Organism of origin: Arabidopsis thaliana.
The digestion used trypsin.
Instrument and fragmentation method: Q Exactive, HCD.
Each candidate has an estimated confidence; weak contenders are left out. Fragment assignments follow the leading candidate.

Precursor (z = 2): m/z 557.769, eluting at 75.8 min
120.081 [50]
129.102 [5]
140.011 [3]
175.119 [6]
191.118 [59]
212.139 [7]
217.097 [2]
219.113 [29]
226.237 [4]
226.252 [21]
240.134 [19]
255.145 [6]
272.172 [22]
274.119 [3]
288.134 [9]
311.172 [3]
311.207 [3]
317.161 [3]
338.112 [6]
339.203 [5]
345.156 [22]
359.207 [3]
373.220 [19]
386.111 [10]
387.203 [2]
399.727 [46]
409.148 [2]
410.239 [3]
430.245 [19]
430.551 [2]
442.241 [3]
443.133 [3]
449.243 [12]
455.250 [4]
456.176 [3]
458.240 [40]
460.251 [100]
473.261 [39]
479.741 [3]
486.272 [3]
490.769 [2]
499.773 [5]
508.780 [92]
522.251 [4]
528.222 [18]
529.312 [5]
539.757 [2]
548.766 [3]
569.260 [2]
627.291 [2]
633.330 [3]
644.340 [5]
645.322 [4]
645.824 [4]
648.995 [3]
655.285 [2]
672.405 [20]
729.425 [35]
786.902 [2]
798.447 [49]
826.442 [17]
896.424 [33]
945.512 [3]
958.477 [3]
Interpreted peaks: y1 at 175.119, y2 at 272.172, y3 at 373.220, y4 at 460.251, y6 at 672.405, y7 at 729.425, y8 at 896.424, y9^2+ at 522.251, b2 at 219.113, b3 at 386.111, b4 at 443.133, b6 at 655.285, y2-NH3 at 255.145, y4-H2O at 442.241, y8-H3PO4 at 798.447, y8-H3PO4^2+ at 399.727, y9-H3PO4 at 945.512, y9-H3PO4^2+ at 473.261, b3-H3PO4 at 288.134, b4-H3PO4 at 345.156, b5-H3PO4 at 458.240, b7-H3PO4 at 644.340, a2 at 191.118, a6 at 627.291, precursor-H3PO4^2+ at 508.780, precursor-H2O^2+ at 548.766, S[Phospho]GL internal at 338.112, imm. F at 120.081
What it could be:
1. AFS[Phospho]GLVSTPR (confidence 99%)
Intensity explained: 78%; Backbone bonds with an ion: 8 of 9